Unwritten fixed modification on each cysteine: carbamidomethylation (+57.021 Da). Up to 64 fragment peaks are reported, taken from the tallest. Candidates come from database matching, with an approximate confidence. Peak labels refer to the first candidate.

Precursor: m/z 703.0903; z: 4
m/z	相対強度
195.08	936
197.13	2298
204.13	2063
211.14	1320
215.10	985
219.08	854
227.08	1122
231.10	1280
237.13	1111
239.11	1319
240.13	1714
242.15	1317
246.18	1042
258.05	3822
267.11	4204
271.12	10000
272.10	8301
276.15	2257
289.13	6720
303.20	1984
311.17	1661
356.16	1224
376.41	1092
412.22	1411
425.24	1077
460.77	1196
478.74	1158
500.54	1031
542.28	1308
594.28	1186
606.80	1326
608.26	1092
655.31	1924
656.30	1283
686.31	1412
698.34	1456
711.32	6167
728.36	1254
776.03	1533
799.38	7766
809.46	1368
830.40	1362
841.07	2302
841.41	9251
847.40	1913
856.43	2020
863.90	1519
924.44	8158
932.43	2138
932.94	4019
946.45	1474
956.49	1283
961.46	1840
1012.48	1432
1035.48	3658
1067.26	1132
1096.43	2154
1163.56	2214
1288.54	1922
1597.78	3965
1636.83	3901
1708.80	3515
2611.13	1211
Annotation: int(PV) 197.13; int(PL) 211.14; int(VH) 237.13; int(HE-CO) 239.11; int(HE) 267.11; b(2)-H2O+ 271.12; b(2)-NH3+ 272.10; y(2)+ 276.15; b(2)+ 289.13; int(PVN) 311.17; y(5)++ 356.16; b(9)++ 542.28; b(10)++ 606.80; b(11)++ 655.31; y(5)+ 711.32; y(13)++ 799.38; b(7)-NH3+ 830.40; y(21)+++ 841.07; b(7)+ 847.40; y(14)++ 863.90; y(15)++ 932.43; y(10)+ 1288.54; y(13)+ 1597.78; y(14)-H2O+ 1708.80
Plausible peptides:
1. CKPVNTFVHEPLVDVQNVCFQEK, carrying a sodium ion in place of a proton (+21.982 Da) at an undetermined site, 40%
Measured neutral mass: 2808.332 Da

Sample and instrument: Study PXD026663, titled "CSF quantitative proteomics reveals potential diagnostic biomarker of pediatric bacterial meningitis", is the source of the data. The sample originates from Homo sapiens. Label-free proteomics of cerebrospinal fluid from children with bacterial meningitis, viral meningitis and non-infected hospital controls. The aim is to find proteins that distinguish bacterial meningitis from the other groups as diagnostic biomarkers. Sample conditions: material: cerebrospinal fluid. The peptides result from digestion with trypsin. Mass spectrometer used: Q Exactive. Note that fragments of known charge are reported as if singly charged.